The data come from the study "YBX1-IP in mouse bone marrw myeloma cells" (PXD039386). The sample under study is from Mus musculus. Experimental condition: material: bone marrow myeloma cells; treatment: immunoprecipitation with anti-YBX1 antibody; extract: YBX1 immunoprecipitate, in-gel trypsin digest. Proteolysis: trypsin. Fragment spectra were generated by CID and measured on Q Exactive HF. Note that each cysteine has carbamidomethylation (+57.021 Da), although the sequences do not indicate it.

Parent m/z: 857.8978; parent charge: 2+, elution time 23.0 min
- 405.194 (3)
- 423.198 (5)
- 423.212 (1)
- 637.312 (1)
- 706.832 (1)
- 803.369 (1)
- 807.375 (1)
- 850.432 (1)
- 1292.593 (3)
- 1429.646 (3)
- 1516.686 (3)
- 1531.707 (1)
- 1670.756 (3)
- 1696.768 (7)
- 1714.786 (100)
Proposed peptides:
1. TPSHPGGVSEEFWER, probability 90%
Modified residues: none
Mass error: +3.7 ppm
Share of listed intensity explained: 88%
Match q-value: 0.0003
Residues whose order the peaks leave open: P5-E11, F12-R15
Marked peaks: b4-H2O (405.19); b4 (423.20); y4 (637.31); y14^2 (807.38); y11 (1292.59); y12 (1429.65); y13 (1516.69); prec (1714.79)